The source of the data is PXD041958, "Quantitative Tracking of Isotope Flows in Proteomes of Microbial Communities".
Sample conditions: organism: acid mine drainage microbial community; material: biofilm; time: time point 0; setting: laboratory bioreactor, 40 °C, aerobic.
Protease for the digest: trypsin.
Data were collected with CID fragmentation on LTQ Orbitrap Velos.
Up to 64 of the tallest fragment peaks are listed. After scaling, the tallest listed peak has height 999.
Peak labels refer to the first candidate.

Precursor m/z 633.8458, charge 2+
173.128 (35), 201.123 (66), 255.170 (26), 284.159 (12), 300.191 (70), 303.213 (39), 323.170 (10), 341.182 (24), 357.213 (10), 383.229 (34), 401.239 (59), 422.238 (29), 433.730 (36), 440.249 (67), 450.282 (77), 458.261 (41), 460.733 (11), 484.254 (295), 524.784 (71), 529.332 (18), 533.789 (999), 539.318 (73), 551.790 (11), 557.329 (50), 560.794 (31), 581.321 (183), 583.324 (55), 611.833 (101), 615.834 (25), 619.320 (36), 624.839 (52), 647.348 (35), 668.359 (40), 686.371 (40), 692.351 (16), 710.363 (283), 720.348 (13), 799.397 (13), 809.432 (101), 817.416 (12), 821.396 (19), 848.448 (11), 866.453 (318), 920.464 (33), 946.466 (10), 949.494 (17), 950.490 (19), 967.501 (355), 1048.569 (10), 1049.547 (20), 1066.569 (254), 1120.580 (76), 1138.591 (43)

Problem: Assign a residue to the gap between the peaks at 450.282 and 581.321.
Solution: The two peaks differ by 131.039; this matches methionine (M), residue mass 131.040.

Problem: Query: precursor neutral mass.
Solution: 1265.677 Da, calculated as (m/z − 1.00728) × 2.

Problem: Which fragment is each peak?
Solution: [(173.128, "a2"), (201.123, "b2"), (300.191, "b3"), (303.213, "y2"), (357.213, "int(VVTG)"), (383.229, "b4-H2O"), (401.239, "b4"), (433.730, "y7^2+"), (440.249, "b5-H2O"), (450.282, "y3"), (458.261, "b5"), (484.254, "y8^2+"), (524.784, "y9-H2O^2+"), (529.332, "a6"), (533.789, "y9^2+"), (539.318, "b6-H2O"), (551.790, "b10-H2O^2+"), (557.329, "b6"), (560.794, "b10^2+"), (581.321, "y4"), (583.324, "y10^2+"), (624.839, "prec-H2O^2+"), (668.359, "b7-H2O"), (686.371, "b7"), (692.351, "y5-H2O"), (710.363, "y5"), (799.397, "b8-H2O"), (809.432, "y6"), (817.416, "b8"), (848.448, "y7-H2O"), (866.453, "y7"), (946.466, "b9-H2O"), (949.494, "y8-H2O"), (950.490, "y8-H2O isotope"), (967.501, "y8"), (1049.547, "y9-NH3"), (1066.569, "y9"), (1120.580, "b10")]

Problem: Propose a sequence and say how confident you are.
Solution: TVVTGVEMFRK
Posterior probability: 99%

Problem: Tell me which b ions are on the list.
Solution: b2, b3, b4, b5, b6, b7, b8 and b10.

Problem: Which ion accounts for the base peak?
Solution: m/z 533.789 represents y9^2+, namely the last 9 residues (VTGVEMFRK), charge 2+.